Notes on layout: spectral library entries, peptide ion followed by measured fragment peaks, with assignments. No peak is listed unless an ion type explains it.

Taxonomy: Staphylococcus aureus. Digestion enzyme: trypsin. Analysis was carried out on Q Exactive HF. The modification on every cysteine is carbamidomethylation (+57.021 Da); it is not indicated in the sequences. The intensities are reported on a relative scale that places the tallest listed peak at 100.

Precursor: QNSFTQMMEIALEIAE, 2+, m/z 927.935
148.060 35 y1
201.088 14 y2-H2O
219.098 48 y2
243.109 18 b2
314.171 67 y3-H2O
392.131 20 internal MME
427.255 23 internal EIAL
460.184 24 b4-NH3
520.191 15 internal QMME
561.232 23 b5-NH3
688.306 18 b6-H2O
689.285 15 b6-NH3
706.315 33 b6
819.343 16 b7-H2O
820.330 54 b7-NH3
837.358 46 b7
951.379 25 b8-NH3
968.401 17 b8
1079.429 40 b9-H2O
1080.423 43 b9-NH3
1097.438 100 b9
1264.542 19 b11-NH3
1281.561 17 b11
Reliability: firm, 99%

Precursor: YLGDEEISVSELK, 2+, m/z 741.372
129.102 5 y1-H2O
130.086 4 y1-NH3
136.076 100 imm Y
147.113 7 y1
159.113 1 internal SV-CO
173.056 5 internal GD
187.108 2 internal SV
217.082 5 internal SE
241.082 2 internal EE-H2O
242.186 2 y2-H2O
245.077 3 internal DE
249.160 66 a2
259.092 7 internal EE
260.197 11 y2
277.155 11 b2
286.140 4 internal LGD
302.098 5 internal GDE
312.155 2 internal EIS-H2O
330.165 3 internal EIS
334.176 2 b3
354.166 2 internal EEI-H2O
371.229 4 y3-H2O
372.177 2 internal EEI
374.120 4 internal DEE
389.239 3 y3
403.181 3 internal SVSE
431.141 8 internal GDEE
476.271 19 y4
575.340 6 y5
662.372 18 y6
775.455 9 y7
904.498 5 y8
1015.531 1 y9-H2O
1033.542 4 y9
1148.567 2 y10
1187.579 2 y11-H2O
1205.590 15 y11
1318.675 1 y12
Reliability: firm, 99%

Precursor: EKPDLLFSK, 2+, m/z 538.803
84.045 11 imm E-H2O
84.081 39 imm K-NH3
86.097 38 imm L/I
120.081 6 imm F
129.102 100 y1-H2O
130.086 17 y1-NH3
147.113 25 y1
234.145 10 y2
240.134 18 b2-H2O
381.213 11 y3
494.297 4 y4
607.381 5 y5
819.462 9 y7
843.468 5 b7
Reliability: firm, 99%